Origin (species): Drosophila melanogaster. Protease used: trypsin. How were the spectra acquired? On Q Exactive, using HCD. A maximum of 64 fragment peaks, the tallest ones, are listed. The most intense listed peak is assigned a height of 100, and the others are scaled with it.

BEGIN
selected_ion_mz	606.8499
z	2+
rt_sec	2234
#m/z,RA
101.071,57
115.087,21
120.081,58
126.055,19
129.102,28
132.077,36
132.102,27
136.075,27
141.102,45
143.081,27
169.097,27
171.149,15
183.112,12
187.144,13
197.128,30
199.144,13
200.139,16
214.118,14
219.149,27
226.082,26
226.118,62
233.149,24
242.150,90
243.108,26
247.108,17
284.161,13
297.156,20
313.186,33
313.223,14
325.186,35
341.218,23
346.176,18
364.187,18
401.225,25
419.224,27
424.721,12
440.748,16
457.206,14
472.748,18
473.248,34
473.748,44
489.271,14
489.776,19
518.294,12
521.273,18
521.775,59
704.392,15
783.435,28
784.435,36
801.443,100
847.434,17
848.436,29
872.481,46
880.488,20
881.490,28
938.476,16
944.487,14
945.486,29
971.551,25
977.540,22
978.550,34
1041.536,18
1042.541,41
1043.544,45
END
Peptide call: AAVVAPSVVNSAK
Match probability: 0.99
Not ruled out: nothing close
PTMs: none; Elemental formula: C53H93N15O17; Calculated mass: 1211.6874 Da; Mass error: -1.8 ppm; Explained intensity: 31%; Bonds covered: 7 of 12; Protein's organism: Drosophila melanogaster; Neutral mass: 1211.685 Da; Residues the ladder does not order: S7-V8, N10-K13
Fragment annotation: [(419.224, "y4"), (518.294, "y5"), (704.392, "y7"), (801.443, "y8"), (401.225, "y8^2"), (872.481, "y9"), (971.551, "y10"), (143.081, "b2"), (242.150, "b3"), (341.218, "b4"), (129.102, "y1-H2O"), (200.139, "y2-H2O"), (783.435, "y8-H2O"), (977.540, "b11-H2O"), (115.087, "a2"), (313.223, "a4"), (284.161, "internal PSV"), (313.186, "internal VVN")]